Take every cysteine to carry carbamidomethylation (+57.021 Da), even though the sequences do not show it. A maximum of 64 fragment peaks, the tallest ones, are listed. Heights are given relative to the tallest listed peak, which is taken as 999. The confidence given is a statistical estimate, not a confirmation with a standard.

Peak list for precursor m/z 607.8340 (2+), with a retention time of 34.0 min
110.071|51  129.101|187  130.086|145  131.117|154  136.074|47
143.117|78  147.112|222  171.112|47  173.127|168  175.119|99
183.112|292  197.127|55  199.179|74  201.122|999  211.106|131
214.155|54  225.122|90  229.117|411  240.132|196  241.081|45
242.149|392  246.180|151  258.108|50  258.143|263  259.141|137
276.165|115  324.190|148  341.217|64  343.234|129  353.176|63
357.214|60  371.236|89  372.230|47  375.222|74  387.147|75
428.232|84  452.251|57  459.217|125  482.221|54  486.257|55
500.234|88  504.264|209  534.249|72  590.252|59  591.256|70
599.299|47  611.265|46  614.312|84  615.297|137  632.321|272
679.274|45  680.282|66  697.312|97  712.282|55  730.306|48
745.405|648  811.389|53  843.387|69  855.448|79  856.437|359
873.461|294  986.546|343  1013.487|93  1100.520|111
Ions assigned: [(129.101, "y1-H2O"), (130.086, "y1-NH3"), (147.112, "y1"), (201.122, "a2"), (211.106, "b2-H2O"), (214.155, "LQ-CO internal"), (229.117, "b2"), (242.149, "LQ internal"), (246.180, "y2"), (258.108, "QE internal"), (324.190, "b3-H2O"), (341.217, "VLQ internal"), (357.214, "y3-H2O"), (375.222, "y3"), (387.147, "QEE internal"), (428.232, "y7-H2O²⁺"), (452.251, "b4-H2O"), (486.257, "y4-H2O"), (500.234, "LQEE internal"), (504.264, "y4"), (614.312, "y5-H2O"), (615.297, "y5-NH3"), (632.321, "y5"), (745.405, "y6"), (855.448, "y7-H2O"), (856.437, "y7-NH3"), (873.461, "y7"), (986.546, "y8")]
Sequences that fit:
* EVLQLQEEVK: 0.99
Molecular formula: C53H91N13O19; Mass error: -1.6 ppm; Cleavages seen: 8 of 9; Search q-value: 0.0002; Neutral mass: 1213.653 Da

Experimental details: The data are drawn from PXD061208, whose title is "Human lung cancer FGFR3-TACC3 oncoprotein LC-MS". Source species: Homo sapiens. Proteins were digested with trypsin. MS/MS on Orbitrap Exploris 480, fragmentation by HCD.